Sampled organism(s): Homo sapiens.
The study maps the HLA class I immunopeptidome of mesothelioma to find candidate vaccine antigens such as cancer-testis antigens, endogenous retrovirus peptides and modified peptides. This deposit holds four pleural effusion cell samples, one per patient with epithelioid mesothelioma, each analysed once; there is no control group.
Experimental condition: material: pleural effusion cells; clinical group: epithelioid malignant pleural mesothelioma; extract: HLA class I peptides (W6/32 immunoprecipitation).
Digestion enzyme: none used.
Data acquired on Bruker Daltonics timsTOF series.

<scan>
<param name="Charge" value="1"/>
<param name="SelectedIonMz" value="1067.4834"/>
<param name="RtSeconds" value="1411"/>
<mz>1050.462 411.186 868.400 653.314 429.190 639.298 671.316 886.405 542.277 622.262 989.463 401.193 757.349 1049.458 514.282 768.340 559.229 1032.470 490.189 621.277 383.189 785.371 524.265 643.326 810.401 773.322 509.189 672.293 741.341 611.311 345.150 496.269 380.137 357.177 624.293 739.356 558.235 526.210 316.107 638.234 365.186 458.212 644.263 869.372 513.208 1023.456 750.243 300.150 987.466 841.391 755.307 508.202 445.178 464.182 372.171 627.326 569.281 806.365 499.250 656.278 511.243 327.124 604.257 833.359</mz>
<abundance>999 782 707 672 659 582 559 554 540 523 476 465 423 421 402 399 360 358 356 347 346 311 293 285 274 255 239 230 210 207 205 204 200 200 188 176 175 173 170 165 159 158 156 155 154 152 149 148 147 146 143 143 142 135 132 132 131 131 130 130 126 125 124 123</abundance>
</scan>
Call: EEGIIENTY - 0.50; or EEGLIENTY - 0.50
Peaks accounted for (top candidate): internal EGI (300.150), b3 (316.107), internal IEN (357.177), a4 (401.193), b4-H2O (411.186), b4 (429.190), y4-H2O (508.202), y4-NH3 (509.189), a5 (514.282), b5-H2O (524.265), y4 (526.210), b5 (542.277), y5-H2O (621.277), y5-NH3 (622.262), y5 (639.298), a6 (643.326), b6-H2O (653.314), b6 (671.316), b7-NH3 (768.340), b7 (785.371), b8-H2O (868.400), b8-NH3 (869.372), b8 (886.405), parent-H2O (1049.458), parent-NH3 (1050.462)